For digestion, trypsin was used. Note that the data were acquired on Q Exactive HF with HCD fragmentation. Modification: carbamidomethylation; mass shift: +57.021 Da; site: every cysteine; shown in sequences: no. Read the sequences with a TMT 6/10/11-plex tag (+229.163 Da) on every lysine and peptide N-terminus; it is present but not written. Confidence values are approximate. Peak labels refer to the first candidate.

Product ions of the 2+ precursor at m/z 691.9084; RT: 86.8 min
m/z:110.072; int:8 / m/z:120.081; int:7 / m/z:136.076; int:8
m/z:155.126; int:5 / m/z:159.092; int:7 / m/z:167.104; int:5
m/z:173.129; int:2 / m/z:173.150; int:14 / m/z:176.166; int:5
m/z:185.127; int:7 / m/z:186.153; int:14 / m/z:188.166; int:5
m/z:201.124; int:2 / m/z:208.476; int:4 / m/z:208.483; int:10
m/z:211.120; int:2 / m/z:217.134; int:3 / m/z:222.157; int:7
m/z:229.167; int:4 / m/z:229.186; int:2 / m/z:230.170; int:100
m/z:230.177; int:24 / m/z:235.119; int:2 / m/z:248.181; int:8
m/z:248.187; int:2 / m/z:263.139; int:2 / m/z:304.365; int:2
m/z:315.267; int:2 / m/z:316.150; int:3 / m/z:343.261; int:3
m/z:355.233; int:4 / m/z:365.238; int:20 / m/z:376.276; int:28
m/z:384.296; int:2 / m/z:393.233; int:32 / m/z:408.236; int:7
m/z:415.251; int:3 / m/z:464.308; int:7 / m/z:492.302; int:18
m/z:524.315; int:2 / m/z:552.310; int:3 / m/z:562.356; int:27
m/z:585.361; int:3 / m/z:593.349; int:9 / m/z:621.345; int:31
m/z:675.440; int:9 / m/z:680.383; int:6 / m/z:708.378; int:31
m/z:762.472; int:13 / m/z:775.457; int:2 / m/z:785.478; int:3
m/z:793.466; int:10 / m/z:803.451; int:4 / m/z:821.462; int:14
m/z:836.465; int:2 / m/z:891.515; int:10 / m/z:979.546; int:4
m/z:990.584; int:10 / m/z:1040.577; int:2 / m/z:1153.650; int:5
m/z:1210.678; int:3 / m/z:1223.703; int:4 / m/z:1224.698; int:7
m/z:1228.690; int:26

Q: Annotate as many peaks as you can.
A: 376.28 [y1 +K], 562.36 [y2 +W], 675.44 [y3 +L], 762.47 [y4 +S], 891.52 [y5 +E], 990.58 [y6 +V], 393.23 [b1 +Y], 492.30 [b2 +V], 621.35 [b3 +E], 708.38 [b4 +S], 821.46 [b5 +L], 803.45 [b5-H2O], 365.24 [a1], 464.31 [a2], 593.35 [a3], 680.38 [a4], 793.47 [a5], 173.13 [internal SL-CO], 201.12 [internal SL], 316.15 [internal VES], 136.08 [immonium Y], 159.09 [immonium W], 230.17 [whole tag]

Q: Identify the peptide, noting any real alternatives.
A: YVESLWK
Confidence: 99%
Next best: n/a

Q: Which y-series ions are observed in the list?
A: y1, y2, y3, y4, y5 and y6.

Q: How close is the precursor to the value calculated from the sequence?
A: We calculate m/z 691.9078, so the error is +0.8 ppm.